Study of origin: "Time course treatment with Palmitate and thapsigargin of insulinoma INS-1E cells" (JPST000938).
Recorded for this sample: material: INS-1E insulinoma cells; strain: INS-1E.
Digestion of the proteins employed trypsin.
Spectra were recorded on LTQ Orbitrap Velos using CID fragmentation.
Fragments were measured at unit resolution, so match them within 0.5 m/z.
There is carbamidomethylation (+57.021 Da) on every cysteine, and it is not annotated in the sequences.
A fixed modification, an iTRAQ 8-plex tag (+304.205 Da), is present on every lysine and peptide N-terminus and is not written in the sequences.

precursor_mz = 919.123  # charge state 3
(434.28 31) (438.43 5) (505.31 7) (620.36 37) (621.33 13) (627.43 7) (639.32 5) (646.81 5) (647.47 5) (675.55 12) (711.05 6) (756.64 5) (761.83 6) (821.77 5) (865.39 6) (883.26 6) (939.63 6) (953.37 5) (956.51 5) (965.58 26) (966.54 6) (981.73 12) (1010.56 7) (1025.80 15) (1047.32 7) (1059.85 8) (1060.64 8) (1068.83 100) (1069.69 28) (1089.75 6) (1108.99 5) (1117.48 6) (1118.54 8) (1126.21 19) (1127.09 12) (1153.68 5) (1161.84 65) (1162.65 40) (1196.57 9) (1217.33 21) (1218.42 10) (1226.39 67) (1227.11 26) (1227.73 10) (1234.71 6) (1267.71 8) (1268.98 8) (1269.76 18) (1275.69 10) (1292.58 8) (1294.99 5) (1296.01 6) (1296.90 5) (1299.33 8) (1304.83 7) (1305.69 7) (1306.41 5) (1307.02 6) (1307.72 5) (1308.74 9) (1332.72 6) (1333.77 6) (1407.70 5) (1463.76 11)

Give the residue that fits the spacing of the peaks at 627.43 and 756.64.
Gap 129.21: glutamate (E), residue mass 129.04.

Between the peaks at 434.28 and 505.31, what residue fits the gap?
Observed difference: 71.03. Matching residue: alanine (A). Residue mass: 71.04.

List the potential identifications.
  EADSSGGGPTATAGPPAAAEEAQRPR (99%)

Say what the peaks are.
b1 = 434.28, b2 = 505.31, b3 = 620.36, b3 isotope = 621.33, y5 = 627.43, y13^2+ = 675.55, y14^2+ = 711.05, y6 = 756.64, y8 = 956.51, b8 = 965.58, b8 isotope = 966.54, y21^2+ = 981.73, y9-NH3 = 1010.56, y23-H2O^2+ = 1059.85, y23^2+ = 1068.83, y24^2+ = 1126.21, y25^2+ = 1161.84, b11 = 1234.71, y12-NH3 = 1275.69, y12 = 1292.58, y13-NH3 = 1332.72, b14 = 1463.76

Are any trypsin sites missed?
No missed sites.

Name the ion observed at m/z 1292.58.
At m/z 1292.58: y12, corresponding to the last 12 residues (PPAAAEEAQRPR), charge 1+.

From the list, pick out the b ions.
b1, b2, b3, b8, b11 and b14.